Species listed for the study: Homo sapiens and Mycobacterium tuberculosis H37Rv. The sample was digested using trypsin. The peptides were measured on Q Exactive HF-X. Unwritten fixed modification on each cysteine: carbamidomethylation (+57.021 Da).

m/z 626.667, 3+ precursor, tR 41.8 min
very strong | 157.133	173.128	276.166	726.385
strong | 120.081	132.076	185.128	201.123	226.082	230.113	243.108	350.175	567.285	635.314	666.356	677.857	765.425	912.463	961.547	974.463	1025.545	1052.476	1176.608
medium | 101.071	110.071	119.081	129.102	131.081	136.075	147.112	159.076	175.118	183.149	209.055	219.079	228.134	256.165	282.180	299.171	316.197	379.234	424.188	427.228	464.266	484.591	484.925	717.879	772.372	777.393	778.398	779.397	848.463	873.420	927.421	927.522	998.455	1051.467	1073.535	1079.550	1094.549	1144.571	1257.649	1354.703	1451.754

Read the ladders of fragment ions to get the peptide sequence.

The precursor at m/z 626.667, charge 3+, has a neutral mass of 1876.979 Da.

y-ion ladder, read starting at the C-terminus, from H2O plus a proton (19.018):
y1 175.118: +156.100 = R
y2 276.166: +101.048 = T
y 635.314: +359.148 = unidentified residues
y 772.372: +137.058 = H
y 873.420: +101.048 = T
y 974.463: +101.043 = T
y 1073.535: +99.072 = V
y 1144.571: +71.036 = A
y 1257.649: +113.078 = L/I
y 1354.703: +97.054 = P
y 1451.754: +97.051 = P
The whole peptide (MH+) lies 426.23 above the last y ion, matching unidentified residues

b-ion ladder, read starting at the N-terminus, from a single proton (1.007):
b2 185.128: +184.121 = a mass that would fit A + L/I
b3 299.171: +114.043 = N
b4 427.228: +128.057 = Q

Result: (184.121 Da)NQPPLAVTTH(359.148 Da)TR, incomplete where a mass is shown. L = Leu or Ile.

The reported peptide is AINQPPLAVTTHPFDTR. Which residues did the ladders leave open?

184.121 Da is AI, whose residues add up to 184.121.
359.148 Da is PFD, whose residues add up to 359.148.
Whole peptide: calculated 1876.980 Da, measured 1876.979.

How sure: very strong
Fragment matches: 175.118 y_1, 276.166 y_2, 635.314 y_5, 772.372 y_6, 873.420 y_7, 974.463 y_8, 1073.535 y_9, 1144.571 y_10, 1257.649 y_11, 1354.703 y_12, 677.857 y_12++, 1451.754 y_13, 726.385 y_13++, 185.128 b_2, 299.171 b_3, 427.228 b_4, 157.133 a_2, 173.128 int VT-CO, 201.123 int VT, 228.134 int IN, 243.108 int NQ, 282.180 int PLA, 379.234 int PPLA, 101.071 imm Q, 110.071 imm H, 120.081 imm F